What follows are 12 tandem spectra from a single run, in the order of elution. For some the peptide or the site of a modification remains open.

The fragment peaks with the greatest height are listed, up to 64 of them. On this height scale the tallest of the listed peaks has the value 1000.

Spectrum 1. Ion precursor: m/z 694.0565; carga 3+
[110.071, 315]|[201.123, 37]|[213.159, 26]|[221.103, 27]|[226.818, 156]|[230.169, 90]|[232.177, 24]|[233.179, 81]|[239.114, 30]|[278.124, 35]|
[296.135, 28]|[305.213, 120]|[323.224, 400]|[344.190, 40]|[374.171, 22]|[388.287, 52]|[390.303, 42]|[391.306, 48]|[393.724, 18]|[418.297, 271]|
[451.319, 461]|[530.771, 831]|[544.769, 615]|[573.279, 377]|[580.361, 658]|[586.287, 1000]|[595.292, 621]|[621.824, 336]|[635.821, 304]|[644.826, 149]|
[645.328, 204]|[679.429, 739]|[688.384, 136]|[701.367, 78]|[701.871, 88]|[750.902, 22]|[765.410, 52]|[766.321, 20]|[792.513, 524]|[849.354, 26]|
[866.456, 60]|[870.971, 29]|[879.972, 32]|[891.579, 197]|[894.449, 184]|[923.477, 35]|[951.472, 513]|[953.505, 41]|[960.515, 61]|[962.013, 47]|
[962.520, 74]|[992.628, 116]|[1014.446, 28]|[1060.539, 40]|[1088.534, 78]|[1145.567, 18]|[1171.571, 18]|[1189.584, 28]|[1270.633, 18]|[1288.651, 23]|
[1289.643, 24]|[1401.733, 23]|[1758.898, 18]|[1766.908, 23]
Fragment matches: 586.287: b8-H2O(2+), 679.429: y3, 580.361: y2, 595.292: b8(2+), 544.769: b7(2+), 792.513: y4, 951.472: b6, 451.319: y1, 110.071: imm. H, 635.821: b9-H2O(2+), 645.328: b9(2+) M+1, 891.579: y5, 894.449: b5, 644.826: b9(2+), 688.384: p-NH3(3+), 305.213: intact tag, 992.628: y6, 701.871: b10(2+) M+1, 1088.534: b7, 701.367: b10(2+), 866.456: a5, 765.410: b4, 1060.539: a7, 201.123: int TV, 923.477: a6, 278.124: int GHT-H2O, 239.114: int HT, 1189.584: b8, 296.135: int GHT, 221.103: int HT-H2O, 213.159: int VI, 1289.643: b9 M+1, 1288.651: b9, 1401.733: b10, 750.902: b11(2+), 1270.633: b9-H2O, 1171.571: b8-H2O
Proposed peptide: [TMTpro]-Q[Ammonia-loss]YVSEGHTVIVEK[TMTpro]
Conf.: 0.70
Runners-up: something unlisted (prob. 0.30)

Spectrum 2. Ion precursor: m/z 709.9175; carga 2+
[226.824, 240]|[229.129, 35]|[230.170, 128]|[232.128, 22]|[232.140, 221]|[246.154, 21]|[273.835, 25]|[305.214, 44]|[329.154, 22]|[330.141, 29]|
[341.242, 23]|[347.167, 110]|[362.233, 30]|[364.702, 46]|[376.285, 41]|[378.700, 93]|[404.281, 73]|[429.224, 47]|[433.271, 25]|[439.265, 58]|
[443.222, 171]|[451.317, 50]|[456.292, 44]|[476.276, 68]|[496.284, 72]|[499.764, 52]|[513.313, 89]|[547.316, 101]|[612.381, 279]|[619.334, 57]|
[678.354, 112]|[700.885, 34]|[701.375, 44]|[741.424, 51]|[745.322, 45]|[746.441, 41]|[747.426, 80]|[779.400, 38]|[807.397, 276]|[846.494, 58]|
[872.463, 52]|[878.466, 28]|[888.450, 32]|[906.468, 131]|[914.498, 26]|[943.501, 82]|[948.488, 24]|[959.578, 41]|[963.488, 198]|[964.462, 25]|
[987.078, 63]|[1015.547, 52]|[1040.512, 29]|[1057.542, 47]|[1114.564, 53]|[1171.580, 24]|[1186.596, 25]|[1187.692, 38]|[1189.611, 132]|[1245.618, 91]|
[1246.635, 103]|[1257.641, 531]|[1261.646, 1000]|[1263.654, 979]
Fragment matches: 232.140: y2, 443.222: y4-NH3, 347.167: y3, 747.426: b5, 404.281: b1, 846.494: b6, 499.764: y10-NH3(2+), 1015.547: y10, 305.214: intact tag, 959.578: b7, 376.285: a1, 1187.692: b9, 330.141: y3-NH3, 914.498: y9, 329.154: y3-H2O
Proposed peptide: [TMTpro]-VTGGQVLLN[Deamidated]GR
Conf.: 0.85
Runners-up: something unlisted (prob. 0.15)
Calculated monoisotopic mass: 1417.8214 Da; Matched intensity: 15%; Taxon: Bdellovibrio bacteriovorus

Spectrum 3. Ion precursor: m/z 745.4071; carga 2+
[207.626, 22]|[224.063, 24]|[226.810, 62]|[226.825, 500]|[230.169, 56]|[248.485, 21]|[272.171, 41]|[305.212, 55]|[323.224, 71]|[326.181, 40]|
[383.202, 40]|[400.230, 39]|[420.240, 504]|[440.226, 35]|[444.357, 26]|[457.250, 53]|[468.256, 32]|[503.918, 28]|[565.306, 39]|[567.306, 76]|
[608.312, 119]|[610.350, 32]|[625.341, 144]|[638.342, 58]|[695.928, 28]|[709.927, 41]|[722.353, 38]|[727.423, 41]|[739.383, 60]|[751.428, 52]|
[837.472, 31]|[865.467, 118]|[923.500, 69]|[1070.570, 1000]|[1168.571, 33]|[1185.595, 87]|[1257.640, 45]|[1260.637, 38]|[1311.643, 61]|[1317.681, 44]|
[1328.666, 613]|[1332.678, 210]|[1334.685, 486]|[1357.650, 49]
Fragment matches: 1070.570: y11, 420.240: b1, 625.341: y7, 608.312: y7-NH3, 865.467: b5, 567.306: b2, 923.500: y10, 739.383: y8, 638.342: b3, 305.212: intact tag, 457.250: y5, 751.428: b4, 383.202: y4-NH3, 326.181: y3-NH3, 400.230: y4, 722.353: y8-NH3, 440.226: y5-NH3, 610.350: a3, 837.472: a5
Proposed peptide: [TMTpro]-N[Deamidated]FALNPAGGPAR
Conf.: 0.99
Calculated monoisotopic mass: 1488.8010 Da; Matched intensity: 49%; Taxon: Bdellovibrio bacteriovorus

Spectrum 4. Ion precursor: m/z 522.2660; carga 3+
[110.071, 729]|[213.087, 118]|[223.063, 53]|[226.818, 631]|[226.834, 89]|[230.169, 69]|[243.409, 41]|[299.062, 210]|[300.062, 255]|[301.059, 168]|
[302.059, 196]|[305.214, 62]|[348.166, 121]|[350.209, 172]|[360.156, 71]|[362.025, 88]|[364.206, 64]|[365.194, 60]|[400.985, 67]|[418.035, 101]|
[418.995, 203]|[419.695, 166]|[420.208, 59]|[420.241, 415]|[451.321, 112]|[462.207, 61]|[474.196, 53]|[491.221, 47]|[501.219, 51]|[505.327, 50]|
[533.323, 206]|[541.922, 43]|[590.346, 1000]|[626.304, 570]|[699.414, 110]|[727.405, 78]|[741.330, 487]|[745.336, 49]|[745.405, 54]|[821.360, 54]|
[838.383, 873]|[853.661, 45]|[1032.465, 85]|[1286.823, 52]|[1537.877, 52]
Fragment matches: 590.346: b3, 838.383: y6, 110.071: imm. H, 626.304: y4, 741.330: y5, 420.241: b1, 533.323: b2, 419.695: y6(2+), 348.166: y2-NH3, 213.087: int PD, 699.414: a4, 1032.465: y8, 727.405: b4, 360.156: int PDF, 364.206: b4(2+), 305.214: intact tag, 462.207: y3-NH3, 365.194: y2, 821.360: y6-NH3, 474.196: int PDFN, 505.327: a2
Proposed peptide: [TMTpro]-DLGHPDFNW[Trp->Kynurenin]R
Conf.: 0.90
Calculated monoisotopic mass: 1563.7755 Da; Matched intensity: 65%; Taxon: Bdellovibrio bacteriovorus

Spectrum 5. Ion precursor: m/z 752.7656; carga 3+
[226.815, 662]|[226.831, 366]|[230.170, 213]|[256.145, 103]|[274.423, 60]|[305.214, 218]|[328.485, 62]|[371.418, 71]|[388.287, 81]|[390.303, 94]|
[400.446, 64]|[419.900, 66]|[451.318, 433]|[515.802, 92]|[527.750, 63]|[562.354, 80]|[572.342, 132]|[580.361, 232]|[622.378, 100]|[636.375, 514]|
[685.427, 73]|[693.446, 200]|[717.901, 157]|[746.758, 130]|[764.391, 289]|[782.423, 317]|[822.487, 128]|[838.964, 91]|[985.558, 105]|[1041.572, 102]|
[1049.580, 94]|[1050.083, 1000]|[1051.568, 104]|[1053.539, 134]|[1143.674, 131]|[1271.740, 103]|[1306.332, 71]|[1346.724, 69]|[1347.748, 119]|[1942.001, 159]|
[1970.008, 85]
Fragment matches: 636.375: b8(2+), 451.318: y1, 782.423: b10(2+), 580.361: y2, 305.214: intact tag, 693.446: y3, 717.901: b9(2+), 572.342: b7(2+), 1143.674: b7, 746.758: p-H2O(3+), 822.487: y4, 985.558: y5, 1271.740: b8, 390.303: a1, 515.802: b6(2+), 838.964: b11(2+), 562.354: y2-H2O, 685.427: b3-NH3
Proposed peptide: [TMTpro]-LRQQQ[Deamidated]ALQYELEK[TMTpro]
Conf.: 0.40
Runners-up: [TMTpro]-LRQQ[Deamidated]QALQYELEK[TMTpro] (prob. 0.40); [TMTpro]-LRQ[Deamidated]QQALQYELEK[TMTpro] (prob. 0.15)
The site of the modification is ambiguous.

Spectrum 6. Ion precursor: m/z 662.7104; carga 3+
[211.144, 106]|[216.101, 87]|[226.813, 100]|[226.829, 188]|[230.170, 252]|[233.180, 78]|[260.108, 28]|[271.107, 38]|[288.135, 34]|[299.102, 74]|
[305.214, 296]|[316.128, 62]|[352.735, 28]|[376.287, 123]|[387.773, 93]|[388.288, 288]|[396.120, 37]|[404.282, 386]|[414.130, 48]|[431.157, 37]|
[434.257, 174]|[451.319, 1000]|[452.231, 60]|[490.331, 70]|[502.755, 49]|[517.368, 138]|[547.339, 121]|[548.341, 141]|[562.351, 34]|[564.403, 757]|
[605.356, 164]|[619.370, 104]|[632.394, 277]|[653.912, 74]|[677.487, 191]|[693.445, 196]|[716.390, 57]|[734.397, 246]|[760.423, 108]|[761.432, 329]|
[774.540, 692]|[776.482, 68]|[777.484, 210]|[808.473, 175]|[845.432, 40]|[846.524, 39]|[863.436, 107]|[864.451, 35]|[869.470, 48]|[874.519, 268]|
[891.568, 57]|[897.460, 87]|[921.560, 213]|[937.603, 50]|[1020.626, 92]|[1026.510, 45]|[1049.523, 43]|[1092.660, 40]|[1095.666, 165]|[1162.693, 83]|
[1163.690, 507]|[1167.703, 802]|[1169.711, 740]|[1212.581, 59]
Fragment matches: 451.319: y1, 564.403: y2, 774.540: y4, 305.214: intact tag, 734.397: int EDGK[TMTpro], 677.487: y3, 605.356: int DGK[TMTpro], 619.370: int GK[TMTpro]E, 387.773: y4(2+), 316.128: b2, 452.231: b5-NH3(2+), 1212.581: b7, 937.603: y5, 1049.523: b6, 431.157: b3, 288.135: a2
Proposed peptide: WEDGK[TMTpro]EYPLIK[TMTpro]
Conf.: 0.99
Calculated monoisotopic mass: 1985.1119 Da; Matched intensity: 34%; Taxon: Bdellovibrio bacteriovorus

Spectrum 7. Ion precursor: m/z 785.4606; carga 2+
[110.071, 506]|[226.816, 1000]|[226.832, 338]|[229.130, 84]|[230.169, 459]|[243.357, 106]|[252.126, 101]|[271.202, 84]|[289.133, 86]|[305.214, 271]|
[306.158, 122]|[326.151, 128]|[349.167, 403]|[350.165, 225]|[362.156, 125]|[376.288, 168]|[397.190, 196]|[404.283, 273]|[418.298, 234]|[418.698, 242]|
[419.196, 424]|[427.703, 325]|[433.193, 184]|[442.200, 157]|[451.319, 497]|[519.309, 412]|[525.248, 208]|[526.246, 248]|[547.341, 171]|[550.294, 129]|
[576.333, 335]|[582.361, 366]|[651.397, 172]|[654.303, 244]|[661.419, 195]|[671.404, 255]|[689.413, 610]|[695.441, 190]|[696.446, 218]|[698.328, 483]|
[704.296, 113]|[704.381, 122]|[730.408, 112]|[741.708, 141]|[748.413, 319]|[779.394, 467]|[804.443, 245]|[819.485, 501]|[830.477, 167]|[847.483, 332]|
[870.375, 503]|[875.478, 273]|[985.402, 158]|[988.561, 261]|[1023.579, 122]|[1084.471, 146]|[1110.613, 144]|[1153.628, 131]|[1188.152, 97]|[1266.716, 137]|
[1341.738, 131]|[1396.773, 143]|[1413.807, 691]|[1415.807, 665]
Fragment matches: 451.319: y1, 582.361: y2, 847.483: a5, 875.478: b5, 305.214: intact tag, 988.561: b6, 804.443: b4, 418.298: b1, 695.441: y3, 547.341: b2, 1023.579: y6
Proposed peptide: [TMTpro]-LEQQ[Deamidated]ALMK[TMTpro]
Conf.: 0.50
Runners-up: [TMTpro]-LEQ[Deamidated]QALMK[TMTpro] (prob. 0.30); something unlisted (prob. 0.20)
The site of the modification is ambiguous.

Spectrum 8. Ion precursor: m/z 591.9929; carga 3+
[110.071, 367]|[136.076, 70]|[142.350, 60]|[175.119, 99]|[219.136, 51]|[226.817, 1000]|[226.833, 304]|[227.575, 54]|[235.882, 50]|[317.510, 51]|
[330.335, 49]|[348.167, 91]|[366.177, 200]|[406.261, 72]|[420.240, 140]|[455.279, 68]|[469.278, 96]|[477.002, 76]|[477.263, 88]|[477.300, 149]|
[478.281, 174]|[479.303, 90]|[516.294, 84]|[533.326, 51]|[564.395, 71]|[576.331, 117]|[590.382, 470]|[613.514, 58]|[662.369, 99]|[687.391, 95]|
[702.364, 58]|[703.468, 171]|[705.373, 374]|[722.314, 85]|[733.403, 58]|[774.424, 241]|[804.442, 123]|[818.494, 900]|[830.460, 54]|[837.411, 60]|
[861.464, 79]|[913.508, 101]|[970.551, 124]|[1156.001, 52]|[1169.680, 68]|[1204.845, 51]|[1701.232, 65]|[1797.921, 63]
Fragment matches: 420.240: b1, 662.369: b3, 175.119: y1, 516.294: y4, 861.464: b5, 733.403: b4, 702.364: y5, 533.326: b2
Proposed peptide: [TMTpro]-DLEAQPLWVNQR via the M+1 peak
Conf.: 0.90
Calculated monoisotopic mass: 1771.9542 Da; Matched intensity: 9%; Taxon: Bdellovibrio bacteriovorus
Probably co-isolated: [TMTpro]-DGVEVPVSLVYHR, charge 3, m/z 592.00; its peaks: 477.263: b2, 576.331: b3, 687.391: y5, 705.373: b4, 774.424: y6, 804.442: b5, 970.551: y8

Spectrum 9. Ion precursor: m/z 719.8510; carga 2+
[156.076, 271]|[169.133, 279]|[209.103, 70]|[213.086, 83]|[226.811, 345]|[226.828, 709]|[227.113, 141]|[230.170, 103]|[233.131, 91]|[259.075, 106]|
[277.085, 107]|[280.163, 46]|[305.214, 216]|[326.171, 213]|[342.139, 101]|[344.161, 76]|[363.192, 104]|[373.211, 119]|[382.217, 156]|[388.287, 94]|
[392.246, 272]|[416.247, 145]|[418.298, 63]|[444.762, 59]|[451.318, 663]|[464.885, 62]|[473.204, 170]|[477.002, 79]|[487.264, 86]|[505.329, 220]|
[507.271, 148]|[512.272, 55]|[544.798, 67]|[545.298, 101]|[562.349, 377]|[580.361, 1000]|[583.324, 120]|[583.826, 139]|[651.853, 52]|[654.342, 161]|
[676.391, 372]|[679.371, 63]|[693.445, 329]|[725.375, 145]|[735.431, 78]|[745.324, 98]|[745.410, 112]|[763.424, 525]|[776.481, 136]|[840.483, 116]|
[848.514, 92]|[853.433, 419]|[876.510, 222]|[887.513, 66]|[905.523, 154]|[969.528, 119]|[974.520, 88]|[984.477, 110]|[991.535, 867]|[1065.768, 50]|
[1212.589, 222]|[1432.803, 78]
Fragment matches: 853.433: b5, 392.246: b1, 156.076: y1, 1212.589: b8, 305.214: intact tag, 654.342: b3, 507.271: b2, 725.375: b4, 227.113: y2, 984.477: b6, 342.139: y3, 209.103: y2-H2O
Proposed peptide: [TMTpro]-SDFAQMLDAH
Conf.: 0.99
Calculated monoisotopic mass: 1437.6883 Da; Matched intensity: 19%; Termini: one end was not made by the enzyme

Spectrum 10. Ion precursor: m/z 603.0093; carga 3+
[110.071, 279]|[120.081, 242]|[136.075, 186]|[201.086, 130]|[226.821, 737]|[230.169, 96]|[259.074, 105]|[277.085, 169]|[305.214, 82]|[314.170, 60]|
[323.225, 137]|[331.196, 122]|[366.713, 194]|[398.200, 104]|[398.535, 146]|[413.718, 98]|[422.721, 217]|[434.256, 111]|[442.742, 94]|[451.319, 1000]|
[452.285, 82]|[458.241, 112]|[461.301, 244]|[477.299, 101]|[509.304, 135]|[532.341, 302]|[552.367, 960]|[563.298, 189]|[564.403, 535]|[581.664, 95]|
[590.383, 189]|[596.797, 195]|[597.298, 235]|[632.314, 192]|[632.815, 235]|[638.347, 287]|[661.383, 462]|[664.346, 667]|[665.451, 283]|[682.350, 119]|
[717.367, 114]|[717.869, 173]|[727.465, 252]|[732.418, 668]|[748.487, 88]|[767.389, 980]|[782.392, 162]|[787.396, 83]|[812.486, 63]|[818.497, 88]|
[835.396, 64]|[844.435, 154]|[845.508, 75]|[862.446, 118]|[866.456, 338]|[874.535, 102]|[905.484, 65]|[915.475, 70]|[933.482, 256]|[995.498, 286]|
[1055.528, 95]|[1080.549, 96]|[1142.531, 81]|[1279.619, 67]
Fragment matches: 451.319: y1, 664.346: b3, 564.403: y2, 933.482: b6, 727.465: y3, 120.081: imm. F, 563.298: b2, 136.075: imm. Y, 844.435: b5-H2O, 862.446: b5, 434.256: b1, 874.535: y4, 1080.549: b7, 305.214: intact tag, 915.475: b6-H2O, 905.484: a6
Proposed peptide: [TMTpro]-Q[Deamidated]ETPTAFYIK[TMTpro]
Conf.: 0.99
Calculated monoisotopic mass: 1806.0060 Da; Matched intensity: 29%

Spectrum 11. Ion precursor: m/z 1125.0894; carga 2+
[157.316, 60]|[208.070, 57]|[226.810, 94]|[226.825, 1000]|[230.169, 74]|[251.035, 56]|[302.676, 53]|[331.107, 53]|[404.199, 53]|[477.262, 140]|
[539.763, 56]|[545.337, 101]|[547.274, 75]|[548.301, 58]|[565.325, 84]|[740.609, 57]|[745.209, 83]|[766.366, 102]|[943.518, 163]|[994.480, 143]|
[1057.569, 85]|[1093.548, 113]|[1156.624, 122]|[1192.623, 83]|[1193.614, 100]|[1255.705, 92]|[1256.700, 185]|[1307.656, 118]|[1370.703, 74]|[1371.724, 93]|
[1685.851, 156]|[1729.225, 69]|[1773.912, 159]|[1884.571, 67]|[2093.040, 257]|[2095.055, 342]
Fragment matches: 943.518: y9, 994.480: b6, 477.262: b2, 1156.624: y11, 1093.548: b7, 766.366: b4, 545.337: y5, 1255.705: y12, 1057.569: y10, 1192.623: b8, 1370.703: y13, 548.301: b3
Proposed peptide: [TMTpro]-GDAW[Dioxidation]IDVVNPATEAVISR
Conf.: 0.90
Calculated monoisotopic mass: 2248.1660 Da; Matched intensity: 27%

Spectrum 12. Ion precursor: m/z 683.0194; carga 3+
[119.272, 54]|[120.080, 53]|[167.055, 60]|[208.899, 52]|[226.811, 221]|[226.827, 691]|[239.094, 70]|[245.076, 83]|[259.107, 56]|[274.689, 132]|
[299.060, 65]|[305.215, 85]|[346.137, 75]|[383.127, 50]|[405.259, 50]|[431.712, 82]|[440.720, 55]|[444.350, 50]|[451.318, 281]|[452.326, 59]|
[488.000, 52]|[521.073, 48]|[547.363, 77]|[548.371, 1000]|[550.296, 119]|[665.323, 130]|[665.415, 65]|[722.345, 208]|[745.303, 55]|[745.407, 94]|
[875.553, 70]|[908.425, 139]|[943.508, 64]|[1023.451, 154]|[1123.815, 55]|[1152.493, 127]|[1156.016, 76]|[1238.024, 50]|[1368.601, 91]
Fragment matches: 548.371: y2, 451.318: y1, 722.345: b4, 1023.451: b6, 908.425: b5, 274.689: y2(2+), 665.323: b3, 1152.493: b7, 550.296: b2, 305.215: intact tag, 245.076: int DE, 120.080: imm. F
Proposed peptide: [TMTpro]-MNN[Deamidated]GWDEFSIPK[TMTpro]
Conf.: 0.98
Calculated monoisotopic mass: 2046.0378 Da; Matched intensity: 50%

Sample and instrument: Digestion: trypsin. Analysis was carried out on Orbitrap Fusion Lumos.